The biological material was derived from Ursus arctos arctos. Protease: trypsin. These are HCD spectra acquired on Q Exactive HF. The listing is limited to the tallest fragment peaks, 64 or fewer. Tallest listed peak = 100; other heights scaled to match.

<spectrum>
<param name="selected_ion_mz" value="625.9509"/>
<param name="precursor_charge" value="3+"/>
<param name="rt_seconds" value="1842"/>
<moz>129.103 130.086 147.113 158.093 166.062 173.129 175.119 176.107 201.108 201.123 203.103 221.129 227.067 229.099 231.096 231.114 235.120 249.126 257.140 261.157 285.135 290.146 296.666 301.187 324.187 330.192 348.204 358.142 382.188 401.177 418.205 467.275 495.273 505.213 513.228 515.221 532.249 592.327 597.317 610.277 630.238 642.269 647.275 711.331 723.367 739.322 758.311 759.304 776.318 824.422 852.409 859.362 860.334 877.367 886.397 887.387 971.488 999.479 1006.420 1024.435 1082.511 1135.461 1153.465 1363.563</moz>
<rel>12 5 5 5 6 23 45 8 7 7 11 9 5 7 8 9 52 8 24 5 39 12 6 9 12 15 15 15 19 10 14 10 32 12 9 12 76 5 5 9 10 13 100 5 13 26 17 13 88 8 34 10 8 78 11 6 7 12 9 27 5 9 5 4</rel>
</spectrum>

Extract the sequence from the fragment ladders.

Neutral mass 1874.831 Da (precursor m/z 625.9509, 3+).

Beginning at water plus a proton (19.018), read the y ions from the C-terminus:
y1 175.119: +156.101 = R
y2 290.146: +115.027 = D
y3 418.205: +128.059 = Q
y4 532.249: +114.044 = N
y5 647.275: +115.026 = D
y6 776.318: +129.043 = E
y7 877.367: +101.049 = T
y8 1024.435: +147.068 = F
Whole peptide (MH+) minus the last y ion: 851.40 = an unread stretch

b series (read from the N-terminus; start 1.007, a proton):
b? 348.204: +347.197 = an unread stretch
b? 495.273: +147.069 = F
b? 592.327: +97.054 = P
b? 723.367: +131.040 = M
b? 852.409: +129.042 = E
b? 999.479: +147.070 = F

Reading, N- to C-terminus: [347.197]FPMEFTEDNQDR (unresolved stretches are given as masses).

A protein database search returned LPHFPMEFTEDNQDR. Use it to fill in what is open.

Gap 347.197 -> LPH (347.196)
The whole peptide comes to 1874.826 Da, against 1874.831 measured.

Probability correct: 0.99
Peak identities: 175.12 is y1 | 290.15 is y2 | 418.21 is y3 | 532.25 is y4 | 647.28 is y5 | 776.32 is y6 | 877.37 is y7 | 1024.44 is y8 | 348.20 is b3 | 495.27 is b4 | 592.33 is b5 | 296.67 is b5++ | 723.37 is b6 | 852.41 is b7 | 999.48 is b8 | 158.09 is y1-NH3 | 401.18 is y3-NH3 | 515.22 is y4-NH3 | 758.31 is y6-H2O | 859.36 is y7-H2O | 860.33 is y7-NH3 | 1006.42 is y8-H2O | 1135.46 is y9-H2O | 1363.56 is y11-H2O | 330.19 is b3-H2O | 1082.51 is b9-H2O | 467.28 is a4 | 971.49 is a8 | 201.11 is int. PM-CO | 221.13 is int. FT-CO | 229.10 is int. PM | 231.11 is int. FT-H2O | 235.12 is int. PH | 249.13 is int. FT | 257.14 is int. HF-CO | 285.14 is int. HF | 358.14 is int. PME | 382.19 is int. PHF | 505.21 is int. FPME | 513.23 is int. HFPM | 739.32 is int. PHFPME